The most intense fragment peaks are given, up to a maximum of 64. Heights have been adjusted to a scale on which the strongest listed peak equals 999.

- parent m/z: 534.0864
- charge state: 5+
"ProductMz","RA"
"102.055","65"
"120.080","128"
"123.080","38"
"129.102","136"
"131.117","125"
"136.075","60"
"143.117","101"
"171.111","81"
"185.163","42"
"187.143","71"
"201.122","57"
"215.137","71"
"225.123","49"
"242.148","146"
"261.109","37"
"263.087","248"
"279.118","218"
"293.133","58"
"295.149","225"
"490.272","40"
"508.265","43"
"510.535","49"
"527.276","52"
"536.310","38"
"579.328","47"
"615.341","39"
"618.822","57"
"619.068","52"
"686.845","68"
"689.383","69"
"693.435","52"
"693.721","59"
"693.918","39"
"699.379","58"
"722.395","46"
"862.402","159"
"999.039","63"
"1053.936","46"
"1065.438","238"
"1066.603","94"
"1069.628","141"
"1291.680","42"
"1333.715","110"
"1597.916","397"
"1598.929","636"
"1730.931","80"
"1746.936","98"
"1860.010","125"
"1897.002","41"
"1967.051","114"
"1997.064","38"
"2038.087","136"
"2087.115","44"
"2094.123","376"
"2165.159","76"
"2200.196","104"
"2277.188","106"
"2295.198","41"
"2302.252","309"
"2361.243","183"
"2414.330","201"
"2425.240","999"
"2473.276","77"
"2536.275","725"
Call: LQMEAPHIIVGTPGRVFDM(+15.99)LNRR
Estimated confidence: 80%
What each peak is: 1746.936 y15, 1860.010 y16, 1997.064 y17, 999.039 y17^2, 2094.123 y18, 2165.159 y19, 722.395 y19^3, 2425.240 y21, 242.148 b2, 2277.188 y20-17, 2361.243 y21-64, 2536.275 y22-17, 225.123 b2-17, 508.265 b9-18^2, 102.055 immonium E, 120.080 immonium F

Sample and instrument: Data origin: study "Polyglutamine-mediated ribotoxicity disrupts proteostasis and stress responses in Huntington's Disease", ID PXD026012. Species in the dataset: Homo sapiens and Mus musculus. Sample conditions: method: HCD, Orbitrap MS/MS peak list (MaxQuant). Protease used: trypsin. The peak lists were processed by MaxQuant, which moves fragments of known charge to their 1+ m/z.